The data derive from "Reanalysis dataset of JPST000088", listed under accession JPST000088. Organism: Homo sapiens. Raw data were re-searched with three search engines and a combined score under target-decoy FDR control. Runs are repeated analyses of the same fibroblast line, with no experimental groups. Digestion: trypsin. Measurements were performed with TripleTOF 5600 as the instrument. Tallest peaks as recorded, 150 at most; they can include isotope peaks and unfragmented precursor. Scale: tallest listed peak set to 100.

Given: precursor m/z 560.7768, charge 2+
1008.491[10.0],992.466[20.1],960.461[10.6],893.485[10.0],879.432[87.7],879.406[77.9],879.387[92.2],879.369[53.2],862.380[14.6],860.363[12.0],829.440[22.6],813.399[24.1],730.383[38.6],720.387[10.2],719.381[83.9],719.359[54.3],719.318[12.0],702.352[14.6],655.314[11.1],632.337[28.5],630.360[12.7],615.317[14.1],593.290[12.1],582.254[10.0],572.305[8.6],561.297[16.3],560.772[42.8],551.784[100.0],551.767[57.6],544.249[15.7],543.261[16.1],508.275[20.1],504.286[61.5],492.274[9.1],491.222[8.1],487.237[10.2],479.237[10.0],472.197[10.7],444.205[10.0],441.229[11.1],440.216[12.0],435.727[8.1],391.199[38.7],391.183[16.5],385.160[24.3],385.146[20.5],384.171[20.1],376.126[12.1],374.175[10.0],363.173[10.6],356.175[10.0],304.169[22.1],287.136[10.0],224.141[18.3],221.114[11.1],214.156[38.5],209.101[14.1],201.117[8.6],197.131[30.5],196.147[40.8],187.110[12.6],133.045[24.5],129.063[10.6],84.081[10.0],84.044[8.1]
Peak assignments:
ion	m/z
y2 +ER	304.169
y3 +S	391.199
y4 +L	504.286
y5 +Q	632.337
y6 +S	719.359
y7 +C(cam)	879.406
y8 +I	992.466
y2-NH3	287.136
y3-NH3	374.175
y5-NH3	615.317
y6-NH3	702.352
y7-NH3	862.380
b2-H2O	224.141
b3-H2O	384.171
b3-NH3	385.160
b4-NH3	472.197
a2	214.156
prec-H2O^2+	551.767
imm(E-H2O)	84.044
imm(C(cam))	133.045
Sequence: QIC(cam)SQLSER (confidence 0.99)
Mods: carbamidomethylation on C3
Formula: C44H77N15O17S
Calculated mass: 1119.5343 Da
Precursor error: +4.3 ppm
Matched intensity: 36%
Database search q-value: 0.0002
Taxon: Homo sapiens
Measured neutral mass: 1119.539 Da
Order not shown by the fragments: E8-R9